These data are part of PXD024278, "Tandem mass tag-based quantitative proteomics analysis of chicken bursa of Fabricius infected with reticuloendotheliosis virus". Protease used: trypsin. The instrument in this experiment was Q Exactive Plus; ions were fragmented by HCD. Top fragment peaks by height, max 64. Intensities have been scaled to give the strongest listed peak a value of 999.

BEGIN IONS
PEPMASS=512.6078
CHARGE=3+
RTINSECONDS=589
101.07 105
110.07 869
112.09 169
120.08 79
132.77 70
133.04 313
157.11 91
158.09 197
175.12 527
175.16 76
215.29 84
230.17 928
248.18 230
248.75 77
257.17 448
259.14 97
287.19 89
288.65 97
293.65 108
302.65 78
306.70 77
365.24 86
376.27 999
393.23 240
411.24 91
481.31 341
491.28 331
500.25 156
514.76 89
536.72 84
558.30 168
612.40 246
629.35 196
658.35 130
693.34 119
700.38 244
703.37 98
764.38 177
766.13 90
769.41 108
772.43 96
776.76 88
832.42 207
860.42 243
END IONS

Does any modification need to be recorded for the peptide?
Yes, namely a TMT 6/10/11-plex tag on the N-terminus, oxidation on M2, carbamidomethylation on C7 and a TMT 6/10/11-plex tag on K10.

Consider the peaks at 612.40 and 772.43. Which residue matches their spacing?
Spacing 160.03 -> cysteine (C) with carbamidomethylation, residue mass 160.03.

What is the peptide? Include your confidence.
{"[TMT6plex]-GM[Oxidation]TSAAC[Carbamidomethyl]VHK[TMT6plex]": "secure, 99%"}

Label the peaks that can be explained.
{"imm. H": 110.07, "imm. C(cam)": 133.04, "tag ion": 230.17, "y2++": 257.17, "b1+": 287.19, "y3++": 306.70, "y1+": 376.27, "p-CH4SO+++": 491.28, "b4-CH4SO+": 558.30, "y3+": 612.40, "b5-CH4SO+": 629.35, "b5+": 693.34, "b6-CH4SO+": 700.38, "b6+": 764.38, "y4+": 772.43, "b7-CH4SO+": 860.42}

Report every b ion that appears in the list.
b1, b5 and b6.